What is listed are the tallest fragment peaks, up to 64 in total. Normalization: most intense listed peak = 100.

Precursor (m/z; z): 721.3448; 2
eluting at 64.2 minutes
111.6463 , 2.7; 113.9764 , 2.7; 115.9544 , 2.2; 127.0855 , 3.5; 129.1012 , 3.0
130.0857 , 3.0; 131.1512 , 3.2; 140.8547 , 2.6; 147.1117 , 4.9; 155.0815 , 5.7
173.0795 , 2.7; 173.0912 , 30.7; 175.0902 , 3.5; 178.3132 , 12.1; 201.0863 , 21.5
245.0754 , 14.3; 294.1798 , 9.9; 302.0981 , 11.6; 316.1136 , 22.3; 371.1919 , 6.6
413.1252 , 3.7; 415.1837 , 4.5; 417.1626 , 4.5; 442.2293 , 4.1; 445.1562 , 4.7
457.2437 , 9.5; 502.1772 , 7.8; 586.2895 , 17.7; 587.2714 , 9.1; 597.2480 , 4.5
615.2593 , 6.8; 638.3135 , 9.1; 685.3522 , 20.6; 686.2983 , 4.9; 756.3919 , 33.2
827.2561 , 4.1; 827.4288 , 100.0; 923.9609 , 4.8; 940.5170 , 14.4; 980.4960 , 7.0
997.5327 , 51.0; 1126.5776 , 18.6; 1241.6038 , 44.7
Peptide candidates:
  AEDEGIAAVEYFK, probability 99%
Modified residues: none
Share of listed intensity explained: 85%
Cleavages seen: 11 of 12
Marked peaks: 129.1012 y_1-H2O+ | 130.0857 y_1-NH3+ | 147.1117 y_1+ | 173.0912 a_2+ | 201.0863 b_2+ | 245.0754 internal ED | 294.1798 y_2+ | 302.0981 internal DEG | 316.1136 b_3+ | 371.1919 internal EGIA | 415.1837 internal DEGI | 417.1626 a_4+ | 445.1562 b_4+ | 457.2437 y_3+ | 502.1772 b_5+ | 586.2895 y_4+ | 597.2480 b_6-H2O+ | 615.2593 b_6+ | 685.3522 y_5+ | 686.2983 b_7+ | 756.3919 y_6+ | 827.4288 y_7+ | 940.5170 y_8+ | 997.5327 y_9+ | 1126.5776 y_10+ | 1241.6038 y_11+

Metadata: Species in the dataset: Yarrowia lipolytica and Rhodotorula toruloides. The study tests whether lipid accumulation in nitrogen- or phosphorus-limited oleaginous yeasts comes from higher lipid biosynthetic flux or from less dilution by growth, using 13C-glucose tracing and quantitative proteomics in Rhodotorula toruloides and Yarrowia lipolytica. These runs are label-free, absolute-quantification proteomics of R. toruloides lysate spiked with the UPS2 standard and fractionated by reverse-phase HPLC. Experimental condition: strain: IFO0880; material: cells; method: label-free data-dependent acquisition, Orbitrap Fusion Lumos. The proteins were cleaved with trypsin. The experiment used HCD for fragmentation.